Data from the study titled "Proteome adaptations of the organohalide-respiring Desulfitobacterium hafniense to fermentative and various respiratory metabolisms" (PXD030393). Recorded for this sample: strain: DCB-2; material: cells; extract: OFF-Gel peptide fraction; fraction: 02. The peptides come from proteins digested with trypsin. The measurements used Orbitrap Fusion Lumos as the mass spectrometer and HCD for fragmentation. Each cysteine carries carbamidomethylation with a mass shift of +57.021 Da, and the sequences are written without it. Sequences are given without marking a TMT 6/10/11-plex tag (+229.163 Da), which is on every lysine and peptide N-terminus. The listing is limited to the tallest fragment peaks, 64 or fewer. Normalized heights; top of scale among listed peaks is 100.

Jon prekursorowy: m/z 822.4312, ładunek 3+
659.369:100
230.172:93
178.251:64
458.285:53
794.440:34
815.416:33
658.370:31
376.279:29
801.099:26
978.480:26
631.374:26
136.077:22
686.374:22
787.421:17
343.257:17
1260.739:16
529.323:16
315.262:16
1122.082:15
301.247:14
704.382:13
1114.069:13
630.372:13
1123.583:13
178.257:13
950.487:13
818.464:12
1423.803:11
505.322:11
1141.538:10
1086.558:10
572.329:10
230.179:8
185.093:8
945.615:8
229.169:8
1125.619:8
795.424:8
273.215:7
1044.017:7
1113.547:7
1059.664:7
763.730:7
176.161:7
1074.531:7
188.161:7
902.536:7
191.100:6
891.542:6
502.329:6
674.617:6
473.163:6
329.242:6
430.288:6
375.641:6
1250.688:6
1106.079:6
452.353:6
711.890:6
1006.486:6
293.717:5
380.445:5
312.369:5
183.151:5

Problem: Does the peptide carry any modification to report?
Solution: Yes, it is modified: oxidation on M11.

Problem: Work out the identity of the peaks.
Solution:
ion	m/z
imm. Y	136.077
tag ion	230.172
a1	315.262
b1	343.257
y1	376.279
a2	430.288
b2	458.285
int DNNE	473.163
y2	505.322
b3	572.329
b4	686.374
a5	787.421
parent-CH4SO+++	801.099
b5	815.416
y4-CH4SO	945.615
a6	950.487
b6	978.480
y5-CH4SO	1059.664
a7	1113.547
b7	1141.538
y7-CH4SO	1260.739
y8-CH4SO	1423.803

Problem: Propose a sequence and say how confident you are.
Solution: IDNNEYYSNNM(+15.99)KEK
Probability correct: 99%

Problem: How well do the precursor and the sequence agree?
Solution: m/z calculated: 822.4244. Resulting error: +8.3 ppm.

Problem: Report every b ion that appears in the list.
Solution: b1, b2, b3, b4, b5, b6 and b7.

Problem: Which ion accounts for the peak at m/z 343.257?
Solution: For m/z 343.257, the assignment is b1: the first residue (I), charge 1+.

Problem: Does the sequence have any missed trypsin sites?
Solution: 1 missed, following K12.